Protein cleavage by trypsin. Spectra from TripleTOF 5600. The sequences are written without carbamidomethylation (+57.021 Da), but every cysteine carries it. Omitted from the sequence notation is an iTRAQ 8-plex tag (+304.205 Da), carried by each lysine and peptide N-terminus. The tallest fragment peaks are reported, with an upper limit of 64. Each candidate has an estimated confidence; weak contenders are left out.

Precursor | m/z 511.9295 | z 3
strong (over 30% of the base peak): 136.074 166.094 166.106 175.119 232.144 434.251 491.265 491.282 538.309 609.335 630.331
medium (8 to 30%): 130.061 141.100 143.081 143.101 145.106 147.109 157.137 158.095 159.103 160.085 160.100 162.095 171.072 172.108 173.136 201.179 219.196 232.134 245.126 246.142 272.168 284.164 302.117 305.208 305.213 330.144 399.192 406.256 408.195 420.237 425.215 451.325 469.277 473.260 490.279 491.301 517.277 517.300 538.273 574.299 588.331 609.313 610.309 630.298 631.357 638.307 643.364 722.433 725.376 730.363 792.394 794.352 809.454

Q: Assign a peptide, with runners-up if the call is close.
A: EM[Oxidation]GSSIALYSR (90%)

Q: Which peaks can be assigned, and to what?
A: y1+ (175.119), y3+ (425.215), y5+ (609.335), y6+ (722.433), y7+ (809.454), b1+ (434.251), b3+ (638.307), y1-NH3+ (158.095), y2-NH3+ (245.126), y3-NH3+ (408.195), b5-H2O+ (794.352), a1+ (406.256), a3+ (610.309), Imm-Y (136.074), intact tag (305.213)

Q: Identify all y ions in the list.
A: y1, y3, y5, y6 and y7.

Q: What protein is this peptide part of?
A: Histidine kinase/HSP90-like ATPase domain-containing protein (TRAP1, A0ABI7WSF0), residues 372 to 382.

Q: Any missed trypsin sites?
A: The peptide contains none.

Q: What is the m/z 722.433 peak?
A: The ion y6+ accounts for m/z 722.433: the last 6 residues (IALYSR), charge 1+.